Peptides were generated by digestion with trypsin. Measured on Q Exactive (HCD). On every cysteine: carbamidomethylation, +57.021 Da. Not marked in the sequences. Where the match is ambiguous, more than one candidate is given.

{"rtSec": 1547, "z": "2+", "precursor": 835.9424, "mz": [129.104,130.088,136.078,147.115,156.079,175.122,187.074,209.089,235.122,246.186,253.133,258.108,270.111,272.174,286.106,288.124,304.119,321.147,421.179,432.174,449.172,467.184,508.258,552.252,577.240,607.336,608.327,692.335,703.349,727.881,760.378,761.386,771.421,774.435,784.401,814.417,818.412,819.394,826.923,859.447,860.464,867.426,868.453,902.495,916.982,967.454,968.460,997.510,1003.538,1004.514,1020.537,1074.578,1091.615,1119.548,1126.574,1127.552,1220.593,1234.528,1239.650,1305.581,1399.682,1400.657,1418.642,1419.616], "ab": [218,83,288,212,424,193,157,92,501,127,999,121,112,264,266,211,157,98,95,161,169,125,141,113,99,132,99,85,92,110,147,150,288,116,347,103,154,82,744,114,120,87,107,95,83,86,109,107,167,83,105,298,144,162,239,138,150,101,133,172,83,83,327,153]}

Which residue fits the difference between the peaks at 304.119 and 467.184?
The gap equals 163.065 and corresponds to tyrosine (Y), which has a residue mass of 163.063.

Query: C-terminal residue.
Arginine, i.e. R.

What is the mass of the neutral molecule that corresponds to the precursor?
1669.870 Da = 2 × (m/z − 1.00728).

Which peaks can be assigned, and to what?
136.078 Imm-Y
175.122 y1
272.174 y2
286.106 b3-H2O
304.119 b3
449.172 b4-H2O
467.184 b4
771.421 y13++
774.435 y6-NH3
902.495 y7-NH3
1003.538 y8-NH3
1074.578 y9-NH3
1091.615 y9

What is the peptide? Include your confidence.
ESSYIATQYSLRPR
ID confidence: confident, 99%